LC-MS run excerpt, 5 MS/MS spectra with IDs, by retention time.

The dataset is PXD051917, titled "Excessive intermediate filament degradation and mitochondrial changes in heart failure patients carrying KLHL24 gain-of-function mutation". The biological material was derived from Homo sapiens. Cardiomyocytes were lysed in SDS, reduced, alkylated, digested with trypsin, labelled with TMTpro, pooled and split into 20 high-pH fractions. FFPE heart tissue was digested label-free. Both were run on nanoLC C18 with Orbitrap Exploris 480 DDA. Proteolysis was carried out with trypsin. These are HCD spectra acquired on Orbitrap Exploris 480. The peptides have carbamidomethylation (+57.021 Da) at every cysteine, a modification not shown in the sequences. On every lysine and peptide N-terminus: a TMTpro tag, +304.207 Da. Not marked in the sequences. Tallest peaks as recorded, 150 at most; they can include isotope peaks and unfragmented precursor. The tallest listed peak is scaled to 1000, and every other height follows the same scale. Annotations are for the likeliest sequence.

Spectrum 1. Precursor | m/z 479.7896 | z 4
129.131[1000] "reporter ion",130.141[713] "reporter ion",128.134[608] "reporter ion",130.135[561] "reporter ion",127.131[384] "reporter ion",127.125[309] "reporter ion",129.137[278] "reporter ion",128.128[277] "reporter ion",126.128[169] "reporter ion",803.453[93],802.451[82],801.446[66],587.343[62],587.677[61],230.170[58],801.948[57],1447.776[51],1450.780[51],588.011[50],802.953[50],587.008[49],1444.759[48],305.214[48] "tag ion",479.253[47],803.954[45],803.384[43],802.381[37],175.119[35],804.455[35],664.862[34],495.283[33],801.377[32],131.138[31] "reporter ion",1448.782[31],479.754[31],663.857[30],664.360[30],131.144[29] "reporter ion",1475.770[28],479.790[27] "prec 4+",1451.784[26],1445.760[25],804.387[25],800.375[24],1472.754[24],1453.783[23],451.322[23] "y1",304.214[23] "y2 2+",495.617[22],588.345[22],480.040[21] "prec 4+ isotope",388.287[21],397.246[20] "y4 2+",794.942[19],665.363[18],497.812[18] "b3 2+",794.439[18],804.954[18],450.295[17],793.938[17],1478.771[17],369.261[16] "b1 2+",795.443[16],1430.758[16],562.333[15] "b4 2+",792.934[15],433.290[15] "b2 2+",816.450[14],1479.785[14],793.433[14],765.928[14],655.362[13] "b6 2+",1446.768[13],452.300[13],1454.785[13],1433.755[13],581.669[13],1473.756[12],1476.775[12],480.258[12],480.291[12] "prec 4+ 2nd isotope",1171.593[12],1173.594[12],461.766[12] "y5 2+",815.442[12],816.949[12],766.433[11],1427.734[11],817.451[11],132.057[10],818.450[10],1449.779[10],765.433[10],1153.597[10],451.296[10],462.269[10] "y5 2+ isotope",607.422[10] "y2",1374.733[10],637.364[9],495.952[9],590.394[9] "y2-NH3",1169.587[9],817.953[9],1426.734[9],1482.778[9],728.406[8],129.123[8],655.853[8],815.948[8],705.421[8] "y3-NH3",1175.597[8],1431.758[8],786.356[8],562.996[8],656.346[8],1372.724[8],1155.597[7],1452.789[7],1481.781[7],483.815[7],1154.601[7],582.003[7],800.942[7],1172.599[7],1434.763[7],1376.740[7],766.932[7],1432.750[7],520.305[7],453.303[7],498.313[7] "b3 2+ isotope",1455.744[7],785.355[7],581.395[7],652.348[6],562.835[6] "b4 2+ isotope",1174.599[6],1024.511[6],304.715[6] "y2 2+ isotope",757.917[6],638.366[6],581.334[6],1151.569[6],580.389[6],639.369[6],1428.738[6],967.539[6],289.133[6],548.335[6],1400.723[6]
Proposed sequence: KQEEADRK
Confidence in the match: fairly confident

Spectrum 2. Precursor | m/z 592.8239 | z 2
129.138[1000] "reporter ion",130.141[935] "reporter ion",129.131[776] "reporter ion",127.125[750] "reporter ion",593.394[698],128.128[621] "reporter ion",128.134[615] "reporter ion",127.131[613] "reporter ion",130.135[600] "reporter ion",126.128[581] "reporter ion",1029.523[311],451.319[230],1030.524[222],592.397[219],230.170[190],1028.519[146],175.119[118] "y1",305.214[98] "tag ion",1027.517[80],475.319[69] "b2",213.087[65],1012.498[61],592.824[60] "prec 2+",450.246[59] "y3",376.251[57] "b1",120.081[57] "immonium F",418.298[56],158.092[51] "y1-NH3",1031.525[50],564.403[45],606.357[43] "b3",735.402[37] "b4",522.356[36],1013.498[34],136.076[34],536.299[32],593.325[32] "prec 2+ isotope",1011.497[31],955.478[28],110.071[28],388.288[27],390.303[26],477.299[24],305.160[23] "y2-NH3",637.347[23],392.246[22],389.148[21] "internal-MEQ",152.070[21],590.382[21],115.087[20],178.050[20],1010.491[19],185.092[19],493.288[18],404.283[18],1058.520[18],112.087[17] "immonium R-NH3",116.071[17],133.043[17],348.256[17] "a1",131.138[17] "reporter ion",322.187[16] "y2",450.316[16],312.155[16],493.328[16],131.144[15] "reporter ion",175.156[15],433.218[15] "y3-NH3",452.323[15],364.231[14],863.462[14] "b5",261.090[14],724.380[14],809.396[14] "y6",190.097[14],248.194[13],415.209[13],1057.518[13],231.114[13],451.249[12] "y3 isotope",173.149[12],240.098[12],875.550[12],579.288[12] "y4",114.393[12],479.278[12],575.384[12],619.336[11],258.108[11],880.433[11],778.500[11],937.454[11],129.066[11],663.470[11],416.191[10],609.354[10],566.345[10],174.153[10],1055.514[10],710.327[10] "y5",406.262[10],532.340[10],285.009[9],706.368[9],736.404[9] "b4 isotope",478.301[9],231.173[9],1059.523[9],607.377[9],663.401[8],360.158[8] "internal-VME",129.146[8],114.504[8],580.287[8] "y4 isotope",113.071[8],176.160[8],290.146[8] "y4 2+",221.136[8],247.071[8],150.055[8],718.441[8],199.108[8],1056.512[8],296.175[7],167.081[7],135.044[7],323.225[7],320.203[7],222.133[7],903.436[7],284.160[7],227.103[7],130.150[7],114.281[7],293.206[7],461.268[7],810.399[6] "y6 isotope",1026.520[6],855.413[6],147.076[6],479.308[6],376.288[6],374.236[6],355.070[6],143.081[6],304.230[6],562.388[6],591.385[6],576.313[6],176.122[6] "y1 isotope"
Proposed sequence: AVMEQFR
Confidence in the match: confident

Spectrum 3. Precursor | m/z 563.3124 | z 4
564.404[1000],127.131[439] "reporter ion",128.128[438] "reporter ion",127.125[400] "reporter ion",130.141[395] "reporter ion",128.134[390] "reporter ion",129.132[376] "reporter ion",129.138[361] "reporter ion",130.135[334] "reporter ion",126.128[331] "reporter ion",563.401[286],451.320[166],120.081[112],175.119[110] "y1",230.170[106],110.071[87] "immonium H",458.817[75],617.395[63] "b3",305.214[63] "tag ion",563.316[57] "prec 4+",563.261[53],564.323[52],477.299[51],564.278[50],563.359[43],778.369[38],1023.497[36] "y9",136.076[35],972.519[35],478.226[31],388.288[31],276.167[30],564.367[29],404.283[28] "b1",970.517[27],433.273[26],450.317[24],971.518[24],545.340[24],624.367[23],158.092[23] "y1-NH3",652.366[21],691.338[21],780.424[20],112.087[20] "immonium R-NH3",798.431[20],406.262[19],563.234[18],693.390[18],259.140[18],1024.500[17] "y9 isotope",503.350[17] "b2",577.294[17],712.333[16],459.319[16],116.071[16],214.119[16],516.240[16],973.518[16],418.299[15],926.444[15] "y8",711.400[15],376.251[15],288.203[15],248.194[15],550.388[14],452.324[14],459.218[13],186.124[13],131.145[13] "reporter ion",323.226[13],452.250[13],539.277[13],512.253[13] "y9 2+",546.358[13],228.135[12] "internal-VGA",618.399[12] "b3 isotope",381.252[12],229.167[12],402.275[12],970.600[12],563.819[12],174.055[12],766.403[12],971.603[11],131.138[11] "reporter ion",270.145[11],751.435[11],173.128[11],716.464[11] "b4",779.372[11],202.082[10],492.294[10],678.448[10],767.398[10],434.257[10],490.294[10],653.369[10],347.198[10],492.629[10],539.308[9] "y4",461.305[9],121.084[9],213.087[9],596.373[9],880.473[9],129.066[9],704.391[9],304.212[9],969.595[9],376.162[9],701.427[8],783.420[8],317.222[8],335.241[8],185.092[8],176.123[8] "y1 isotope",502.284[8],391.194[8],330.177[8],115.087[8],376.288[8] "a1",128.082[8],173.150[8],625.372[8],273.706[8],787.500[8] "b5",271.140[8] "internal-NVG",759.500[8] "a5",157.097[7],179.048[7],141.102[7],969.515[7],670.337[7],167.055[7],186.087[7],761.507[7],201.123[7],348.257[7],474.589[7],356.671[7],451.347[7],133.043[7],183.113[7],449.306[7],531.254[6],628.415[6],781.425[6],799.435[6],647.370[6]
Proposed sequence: VVNVANVGAVPSGQDNIHR
Confidence in the match: confident

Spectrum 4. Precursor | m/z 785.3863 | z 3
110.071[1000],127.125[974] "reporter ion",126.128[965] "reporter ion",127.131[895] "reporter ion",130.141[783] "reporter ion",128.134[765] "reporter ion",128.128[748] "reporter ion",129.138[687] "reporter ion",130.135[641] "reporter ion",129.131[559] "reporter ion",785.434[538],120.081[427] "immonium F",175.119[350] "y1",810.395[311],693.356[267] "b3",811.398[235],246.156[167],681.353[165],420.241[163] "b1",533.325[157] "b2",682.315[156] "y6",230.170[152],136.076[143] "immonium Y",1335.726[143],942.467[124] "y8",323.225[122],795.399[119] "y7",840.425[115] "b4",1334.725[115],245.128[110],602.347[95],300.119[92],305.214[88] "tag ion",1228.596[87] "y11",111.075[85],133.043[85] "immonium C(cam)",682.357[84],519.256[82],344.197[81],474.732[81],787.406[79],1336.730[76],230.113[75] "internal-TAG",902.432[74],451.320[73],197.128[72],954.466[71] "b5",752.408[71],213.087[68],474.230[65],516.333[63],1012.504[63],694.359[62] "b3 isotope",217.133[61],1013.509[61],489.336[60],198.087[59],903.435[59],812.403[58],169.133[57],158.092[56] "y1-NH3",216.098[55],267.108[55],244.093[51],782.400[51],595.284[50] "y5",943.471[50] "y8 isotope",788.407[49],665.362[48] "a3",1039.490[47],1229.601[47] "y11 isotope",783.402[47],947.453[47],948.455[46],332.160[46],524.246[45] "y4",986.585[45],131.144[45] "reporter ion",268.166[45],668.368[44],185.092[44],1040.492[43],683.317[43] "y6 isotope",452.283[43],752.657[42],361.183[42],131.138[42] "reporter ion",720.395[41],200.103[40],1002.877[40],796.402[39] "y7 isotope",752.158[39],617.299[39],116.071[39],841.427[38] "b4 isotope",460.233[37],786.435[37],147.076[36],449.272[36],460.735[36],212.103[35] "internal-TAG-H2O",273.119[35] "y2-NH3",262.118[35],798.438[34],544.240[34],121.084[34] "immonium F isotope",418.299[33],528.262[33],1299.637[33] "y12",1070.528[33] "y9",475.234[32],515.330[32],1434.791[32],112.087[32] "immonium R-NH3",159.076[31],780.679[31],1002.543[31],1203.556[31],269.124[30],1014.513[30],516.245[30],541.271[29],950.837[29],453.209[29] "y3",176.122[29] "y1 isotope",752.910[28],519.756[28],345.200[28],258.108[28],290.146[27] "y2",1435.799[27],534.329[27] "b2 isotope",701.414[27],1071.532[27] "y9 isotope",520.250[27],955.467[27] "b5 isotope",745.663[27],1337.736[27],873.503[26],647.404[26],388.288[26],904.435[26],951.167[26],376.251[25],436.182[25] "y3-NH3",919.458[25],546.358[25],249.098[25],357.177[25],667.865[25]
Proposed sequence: DICFNTAGTQFLSAAYDR
Confidence in the match: confident

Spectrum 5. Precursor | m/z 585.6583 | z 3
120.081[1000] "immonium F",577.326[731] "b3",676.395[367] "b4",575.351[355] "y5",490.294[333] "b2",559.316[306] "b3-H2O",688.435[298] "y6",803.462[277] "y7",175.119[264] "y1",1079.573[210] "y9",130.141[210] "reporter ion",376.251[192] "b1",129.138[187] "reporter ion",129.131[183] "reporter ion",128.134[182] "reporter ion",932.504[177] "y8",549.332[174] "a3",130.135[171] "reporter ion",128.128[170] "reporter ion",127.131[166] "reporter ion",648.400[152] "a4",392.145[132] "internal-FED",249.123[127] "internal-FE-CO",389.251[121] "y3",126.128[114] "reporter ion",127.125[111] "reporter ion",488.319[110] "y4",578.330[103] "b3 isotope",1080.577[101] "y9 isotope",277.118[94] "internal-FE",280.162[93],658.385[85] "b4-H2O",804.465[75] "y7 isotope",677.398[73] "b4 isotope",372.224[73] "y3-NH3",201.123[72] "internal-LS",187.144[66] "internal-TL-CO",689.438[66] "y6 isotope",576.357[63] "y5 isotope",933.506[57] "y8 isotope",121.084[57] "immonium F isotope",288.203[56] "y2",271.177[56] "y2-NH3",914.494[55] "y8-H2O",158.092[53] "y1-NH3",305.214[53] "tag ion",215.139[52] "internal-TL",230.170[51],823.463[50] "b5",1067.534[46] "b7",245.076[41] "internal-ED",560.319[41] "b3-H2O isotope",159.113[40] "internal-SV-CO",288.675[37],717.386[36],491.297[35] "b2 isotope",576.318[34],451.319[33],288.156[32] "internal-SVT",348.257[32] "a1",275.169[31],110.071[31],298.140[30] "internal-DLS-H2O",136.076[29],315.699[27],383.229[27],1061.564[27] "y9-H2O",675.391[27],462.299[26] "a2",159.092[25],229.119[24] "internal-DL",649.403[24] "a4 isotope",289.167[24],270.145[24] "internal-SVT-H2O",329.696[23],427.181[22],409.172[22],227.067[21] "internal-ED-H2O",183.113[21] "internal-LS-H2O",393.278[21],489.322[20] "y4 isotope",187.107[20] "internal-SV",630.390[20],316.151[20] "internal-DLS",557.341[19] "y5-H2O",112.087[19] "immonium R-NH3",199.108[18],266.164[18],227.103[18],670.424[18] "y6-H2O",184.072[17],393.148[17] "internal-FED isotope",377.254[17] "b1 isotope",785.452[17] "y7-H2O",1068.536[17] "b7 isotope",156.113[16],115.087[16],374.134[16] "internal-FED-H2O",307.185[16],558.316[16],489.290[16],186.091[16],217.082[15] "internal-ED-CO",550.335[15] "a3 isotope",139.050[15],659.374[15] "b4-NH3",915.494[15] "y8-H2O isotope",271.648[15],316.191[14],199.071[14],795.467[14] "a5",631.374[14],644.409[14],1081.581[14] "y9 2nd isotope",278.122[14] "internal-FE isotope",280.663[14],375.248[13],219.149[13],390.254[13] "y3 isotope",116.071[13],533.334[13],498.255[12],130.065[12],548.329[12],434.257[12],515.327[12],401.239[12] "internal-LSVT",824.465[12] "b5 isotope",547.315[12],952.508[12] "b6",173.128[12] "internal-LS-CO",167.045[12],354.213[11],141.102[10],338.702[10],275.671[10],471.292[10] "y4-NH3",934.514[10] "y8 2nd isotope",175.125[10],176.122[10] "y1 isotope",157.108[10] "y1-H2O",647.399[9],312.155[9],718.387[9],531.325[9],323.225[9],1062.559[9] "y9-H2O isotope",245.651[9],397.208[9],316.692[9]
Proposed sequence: ANSVFEDLSVTLR
Confidence in the match: confident